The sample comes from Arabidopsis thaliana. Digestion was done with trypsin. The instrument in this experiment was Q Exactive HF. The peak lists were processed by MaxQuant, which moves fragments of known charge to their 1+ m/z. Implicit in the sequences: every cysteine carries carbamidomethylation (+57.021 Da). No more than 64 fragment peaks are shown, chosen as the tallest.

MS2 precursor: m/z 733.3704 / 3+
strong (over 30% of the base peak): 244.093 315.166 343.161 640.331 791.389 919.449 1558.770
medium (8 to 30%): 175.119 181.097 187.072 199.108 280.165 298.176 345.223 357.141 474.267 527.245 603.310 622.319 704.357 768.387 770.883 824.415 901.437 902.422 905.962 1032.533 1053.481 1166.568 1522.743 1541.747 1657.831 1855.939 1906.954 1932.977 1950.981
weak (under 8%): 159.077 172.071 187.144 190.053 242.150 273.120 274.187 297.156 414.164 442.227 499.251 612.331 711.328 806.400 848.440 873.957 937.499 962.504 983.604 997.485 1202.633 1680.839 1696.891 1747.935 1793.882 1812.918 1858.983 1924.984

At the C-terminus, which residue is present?
Arginine, i.e. R.

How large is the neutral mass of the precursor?
A neutral mass of 2197.089 Da follows from (m/z − 1.00728) × 3.

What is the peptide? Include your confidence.
N[+0.9840]AGVPTVPGSDGLLQSTEEAVR
Confidence in the match: high

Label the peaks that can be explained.
a2 = 159.077, y1 = 175.119, int PT-H2O = 181.097, b2 = 187.072, int PT = 199.108, int LQ = 242.150, b3 = 244.093, y2 = 274.187, int VPT-H2O = 280.165, int VPT = 298.176, a4 = 315.166, b4 = 343.161, y3 = 345.223, int PGSD = 357.141, int PGSDG = 414.164, y4 = 474.267, int PGSDGL = 527.245, y5 = 603.310, a7 = 612.331, b7-H2O = 622.319, b7 = 640.331, y6 = 704.357, y15-H2O++ = 770.883, y7 = 791.389, y8-H2O = 901.437, y8-NH3 = 902.422, y8 = 919.449, y9 = 1032.533, b12 = 1053.481, b13 = 1166.568, y11 = 1202.633, y15-NH3 = 1541.747, y15 = 1558.770, y16 = 1657.831, y18 = 1855.939

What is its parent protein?
Biotin carboxylase, chloroplastic (CAC2, O04983), residues 197 to 218; it is shared, with other genes numbering 3.

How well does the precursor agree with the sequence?
theoretical_mz=733.3694; error=+1.4 ppm.

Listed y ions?
y1, y2, y3, y4, y5, y6, y7, y8, y9, y11, y15, y16 and y18.